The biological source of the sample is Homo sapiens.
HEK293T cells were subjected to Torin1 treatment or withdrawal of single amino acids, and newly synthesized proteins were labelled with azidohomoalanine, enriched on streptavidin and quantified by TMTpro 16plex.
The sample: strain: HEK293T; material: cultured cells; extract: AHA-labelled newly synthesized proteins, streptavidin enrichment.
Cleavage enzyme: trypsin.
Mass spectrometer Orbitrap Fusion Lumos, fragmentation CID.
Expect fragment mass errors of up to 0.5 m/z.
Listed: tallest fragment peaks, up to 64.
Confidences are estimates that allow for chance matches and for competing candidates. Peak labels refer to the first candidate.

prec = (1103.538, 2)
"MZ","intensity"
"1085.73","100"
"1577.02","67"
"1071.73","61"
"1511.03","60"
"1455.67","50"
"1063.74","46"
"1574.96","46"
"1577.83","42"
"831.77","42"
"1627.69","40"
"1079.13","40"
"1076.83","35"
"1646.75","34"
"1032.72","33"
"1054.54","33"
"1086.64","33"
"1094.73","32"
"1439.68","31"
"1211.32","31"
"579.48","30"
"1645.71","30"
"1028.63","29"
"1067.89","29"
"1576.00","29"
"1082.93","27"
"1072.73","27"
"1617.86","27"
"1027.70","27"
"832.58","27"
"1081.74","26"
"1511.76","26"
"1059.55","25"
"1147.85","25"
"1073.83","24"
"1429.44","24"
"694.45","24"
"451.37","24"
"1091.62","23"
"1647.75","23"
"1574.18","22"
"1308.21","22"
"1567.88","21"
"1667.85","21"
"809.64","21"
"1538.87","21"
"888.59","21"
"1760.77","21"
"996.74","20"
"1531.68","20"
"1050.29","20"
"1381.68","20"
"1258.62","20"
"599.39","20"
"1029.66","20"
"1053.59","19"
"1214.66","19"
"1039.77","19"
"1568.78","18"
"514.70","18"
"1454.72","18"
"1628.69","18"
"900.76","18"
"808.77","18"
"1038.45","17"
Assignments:
451.37	y1
579.48	y2
694.45	y3
1439.68	y10
1538.87	y11
1381.68	b10
1627.69	b12
1054.54	b7-H2O
1094.73	prec-H2O++
1628.69	b12 isotope
Call: [+304.2071]-DFTVSAM[+15.9949]HGDMDQK[+304.2071], probability 90%
Mods: a TMTpro tag on the N-terminus, oxidation on M7 and a TMTpro tag on K14; Formula: C81[13C]14H150N20[15N]4O31S2; Backbone bonds with an ion: 6 of 13; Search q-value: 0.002; Protein's organism: Homo sapiens